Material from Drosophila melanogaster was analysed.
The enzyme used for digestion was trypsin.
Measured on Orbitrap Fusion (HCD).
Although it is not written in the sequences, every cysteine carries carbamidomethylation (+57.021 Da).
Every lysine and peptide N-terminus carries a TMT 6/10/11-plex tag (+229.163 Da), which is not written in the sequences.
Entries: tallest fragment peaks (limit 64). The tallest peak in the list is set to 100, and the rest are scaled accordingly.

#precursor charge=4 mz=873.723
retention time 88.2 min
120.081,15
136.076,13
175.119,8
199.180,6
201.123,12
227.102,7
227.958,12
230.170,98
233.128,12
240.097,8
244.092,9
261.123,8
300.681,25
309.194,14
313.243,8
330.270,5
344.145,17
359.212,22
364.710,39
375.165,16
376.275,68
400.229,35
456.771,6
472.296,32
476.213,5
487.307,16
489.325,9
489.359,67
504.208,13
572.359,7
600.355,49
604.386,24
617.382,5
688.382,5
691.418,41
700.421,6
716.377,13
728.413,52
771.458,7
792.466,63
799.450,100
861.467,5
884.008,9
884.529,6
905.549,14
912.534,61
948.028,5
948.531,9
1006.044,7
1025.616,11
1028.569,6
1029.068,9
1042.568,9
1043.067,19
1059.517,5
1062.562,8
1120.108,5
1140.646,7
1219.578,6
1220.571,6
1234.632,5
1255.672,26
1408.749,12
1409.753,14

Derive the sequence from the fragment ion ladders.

Converting the precursor at m/z 873.723 (4+) to neutral mass gives 3490.863 Da.

From a start of water plus a proton (19.018), the y ions read from the C-terminal end:
y1 376.275: +357.257 = K(+229.16)
y2 489.359: +113.084 = L/I
y3 604.386: +115.027 = D
y4 691.418: +87.032 = S
y5 792.466: +101.048 = T
y6 905.549: +113.083 = L/I
y? 1408.749: +503.200 = a gap (residues unknown)
Mass difference, last y ion to MH+: 2083.12 = a gap (residues unknown)

b series (read from the N-terminus; start 1.007, a proton):
b1 359.212: +358.205 = E with the terminal +229.16
b2 472.296: +113.084 = L/I
b3 600.355: +128.059 = Q
b4 728.413: +128.058 = Q
b5 799.450: +71.037 = A
b6 912.534: +113.084 = L/I
b7 1025.616: +113.082 = L/I
b8 1140.646: +115.030 = D
b9 1255.672: +115.026 = D

Given the precursor mass, the b ion at 1255.672 and the y ion at 1408.749 break bonds that are 828.46 apart: a gap (residues unknown)

These steps get as far as ELQQALLDD[gap 828.46][gap 503.200]LTSDLK, leaving the gaps open. Each L may be isoleucine.

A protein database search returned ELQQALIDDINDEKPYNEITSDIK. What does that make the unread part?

The gap of 828.46 is INDEK[+229.1629], calculated 828.454.
The gap of 503.200 is PYNE, calculated 503.202.
The peptide's calculated mass is 3490.865 Da.

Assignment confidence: very high
Peaks accounted for: 799.450 b(5); 230.170 cleaved tag; 376.275 y(1); 489.359 y(2); 792.466 y(5); 912.534 b(6); 728.413 b(4); 600.355 b(3); 691.418 y(4); 472.296 b(2); 1255.672 b(9); 604.386 y(3); 359.212 b(1); 1043.067 b(14)(2+) 13C; 344.145 internal-IDD; 375.165 internal-PYN; 487.307 internal-EK; 905.549 y(6); 1409.753 y(10) 13C; 716.377 internal-NDEK; 136.076 immonium Y; 504.208 internal-PYNE; 1408.749 y(10); 233.128 internal-PY-28; 1025.616 b(7); 948.531 y(12)(2+) 13C; 244.092 internal-NE; 1042.568 b(14)(2+); 1062.562 y(14)(2+); 261.123 internal-PY; 1140.646 b(8); 771.458 a(5); 572.359 a(3); 700.421 a(4); 948.028 y(12)(2+)